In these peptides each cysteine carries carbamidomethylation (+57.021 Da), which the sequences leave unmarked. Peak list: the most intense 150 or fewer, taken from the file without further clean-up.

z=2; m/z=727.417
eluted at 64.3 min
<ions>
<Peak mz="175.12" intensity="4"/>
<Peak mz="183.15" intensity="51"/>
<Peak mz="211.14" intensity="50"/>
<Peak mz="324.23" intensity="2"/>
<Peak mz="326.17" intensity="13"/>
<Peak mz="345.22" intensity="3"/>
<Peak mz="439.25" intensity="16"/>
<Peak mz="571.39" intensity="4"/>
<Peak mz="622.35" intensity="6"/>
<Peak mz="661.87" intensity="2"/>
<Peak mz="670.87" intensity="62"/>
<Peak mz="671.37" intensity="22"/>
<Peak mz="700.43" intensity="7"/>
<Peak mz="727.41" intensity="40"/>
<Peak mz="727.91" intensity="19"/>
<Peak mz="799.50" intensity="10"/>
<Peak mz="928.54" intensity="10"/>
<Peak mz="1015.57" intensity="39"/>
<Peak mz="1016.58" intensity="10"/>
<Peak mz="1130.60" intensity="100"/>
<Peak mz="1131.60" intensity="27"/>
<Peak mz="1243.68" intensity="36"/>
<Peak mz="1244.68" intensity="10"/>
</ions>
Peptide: LPIN[Deamidated]SEVEILGIR [0.65]; or LPLN[Deamidated]SEVEILGIR [0.30]
Measured neutral mass: 1452.819 Da
Assignments for the first candidate: 175.12 is y1, 183.15 is a2, 211.14 is b2, 324.23 is b3, 326.17 is PIN[Deamidated] internal, 345.22 is y3, 439.25 is b4, 571.39 is y5, 622.35 is y11 2+, 661.87 is y12-H2O 2+, 670.87 is y12 2+, 671.37 is y12 2+ isotope, 700.43 is y6, 727.41 is prec 2+, 727.91 is prec 2+ isotope, 799.50 is y7, 928.54 is y8, 1015.57 is y9, 1016.58 is y9 isotope, 1130.60 is y10, 1131.60 is y10 isotope, 1243.68 is y11, 1244.68 is y11 isotope

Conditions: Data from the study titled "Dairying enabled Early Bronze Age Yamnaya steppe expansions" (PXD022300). Ancient dental calculus from individuals of the western Eurasian steppe, from the Eneolithic to the Late Bronze Age, was analysed by shotgun palaeoproteomics. The aim was to detect dietary milk proteins and their animal source, and to test whether dairying began at the start of the Early Bronze Age. Each run is one individual's calculus extract. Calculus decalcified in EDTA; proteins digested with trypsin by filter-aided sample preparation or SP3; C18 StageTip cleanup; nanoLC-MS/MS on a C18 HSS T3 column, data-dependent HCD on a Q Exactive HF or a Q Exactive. The sample: organism: Homo sapiens; material: dental calculus (ancient). Cleavage enzyme: trypsin. For these measurements the instrument was Q Exactive HF.